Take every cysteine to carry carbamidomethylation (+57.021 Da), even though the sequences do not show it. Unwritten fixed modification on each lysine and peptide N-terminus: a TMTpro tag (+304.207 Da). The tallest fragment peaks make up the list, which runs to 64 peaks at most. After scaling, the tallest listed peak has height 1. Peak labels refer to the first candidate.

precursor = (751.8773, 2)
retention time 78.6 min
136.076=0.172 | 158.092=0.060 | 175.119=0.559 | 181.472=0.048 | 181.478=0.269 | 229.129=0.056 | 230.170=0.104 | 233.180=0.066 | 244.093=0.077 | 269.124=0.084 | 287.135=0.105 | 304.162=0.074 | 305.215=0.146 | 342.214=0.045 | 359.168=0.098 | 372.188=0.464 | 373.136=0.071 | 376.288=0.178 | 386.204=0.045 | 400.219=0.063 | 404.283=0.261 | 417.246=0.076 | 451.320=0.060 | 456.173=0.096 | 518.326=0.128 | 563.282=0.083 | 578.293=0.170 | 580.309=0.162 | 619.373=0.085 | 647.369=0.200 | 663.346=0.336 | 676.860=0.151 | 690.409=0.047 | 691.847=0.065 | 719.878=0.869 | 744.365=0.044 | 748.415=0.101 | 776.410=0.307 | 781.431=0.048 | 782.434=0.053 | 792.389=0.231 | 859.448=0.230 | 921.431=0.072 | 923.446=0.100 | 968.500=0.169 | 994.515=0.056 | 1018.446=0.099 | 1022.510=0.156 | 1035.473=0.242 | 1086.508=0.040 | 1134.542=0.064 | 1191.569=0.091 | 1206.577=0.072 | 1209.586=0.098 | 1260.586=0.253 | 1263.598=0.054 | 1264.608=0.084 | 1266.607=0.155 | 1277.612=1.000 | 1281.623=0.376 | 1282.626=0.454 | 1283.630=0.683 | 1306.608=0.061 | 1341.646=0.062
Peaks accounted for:
ion	m/z
precursor-CH4SO 2+	719.878
y1	175.119
y5-CH4SO	663.346
b4	776.410
b1	404.283
y8-CH4SO	1035.473
y6-CH4SO	792.389
b5-CH4SO	859.448
b3	647.369
a1	376.288
Imm-Y	136.076
y4	580.309
b6-CH4SO	1022.510
cleaved tag	305.215
b2	518.326
y2-NH3	287.135
a4	748.415
b5	923.446
a3	619.373
y4-NH3	563.282
y3	417.246
y2	304.162
y7-CH4SO	921.431
internal NEE	373.136
y3-NH3	400.219
y1-NH3	158.092
b6	1086.508
Interpretation: VNEEM[+15.9949]YIER
Conf.: firm
Alternative assignments: none
Mass error: -0.5 ppm
Intensity explained: 46%
Bond coverage: 8 of 8
Neutral mass: 1501.740 Da
Order not shown by the fragments: none

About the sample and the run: Organisms in this study: Homo sapiens and Mus musculus. Digest: trypsin. MS instrument: Orbitrap Eclipse | fragmentation: HCD.